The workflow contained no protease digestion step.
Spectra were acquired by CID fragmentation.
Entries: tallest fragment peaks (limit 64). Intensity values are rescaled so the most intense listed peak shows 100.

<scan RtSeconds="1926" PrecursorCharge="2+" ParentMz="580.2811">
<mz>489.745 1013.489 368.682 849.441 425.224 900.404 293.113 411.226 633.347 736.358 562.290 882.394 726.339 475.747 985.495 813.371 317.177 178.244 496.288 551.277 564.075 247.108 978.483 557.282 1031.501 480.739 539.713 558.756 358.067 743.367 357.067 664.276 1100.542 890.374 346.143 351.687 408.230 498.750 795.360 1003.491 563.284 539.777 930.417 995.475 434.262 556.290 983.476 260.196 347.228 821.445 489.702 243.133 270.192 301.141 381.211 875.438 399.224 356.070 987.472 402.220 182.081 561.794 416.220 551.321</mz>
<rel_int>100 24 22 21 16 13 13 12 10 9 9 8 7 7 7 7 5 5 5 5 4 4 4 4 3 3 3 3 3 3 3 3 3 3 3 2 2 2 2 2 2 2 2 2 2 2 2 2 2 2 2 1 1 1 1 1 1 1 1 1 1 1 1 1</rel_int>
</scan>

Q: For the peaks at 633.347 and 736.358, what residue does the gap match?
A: Delta = 103.011; match: cysteine (C) (residue mass 103.009).

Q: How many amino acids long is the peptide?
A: Residue count: 9.

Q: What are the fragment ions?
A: y1 +Y 182.081, y5 664.276, y7 +PE 890.374, b2 +RL 270.192, b4 +PE 496.288, b5 +H 633.347, b5++ 317.177, b6 +C 736.358, b6++ 368.682, b7 +I 849.441, b7++ 425.224, b8 +E 978.483, b8++ 489.745, y2-H2O 293.113, b7-H2O++ 416.220, b8-H2O++ 480.739, a7 821.445, internal IE 243.133, internal CIE 346.143

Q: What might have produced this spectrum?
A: RLPEHCIEY
Est. probability: 0.99

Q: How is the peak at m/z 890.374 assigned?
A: Peak m/z 890.374 -> y7: the last 7 residues (PEHCIEY), charge 1+.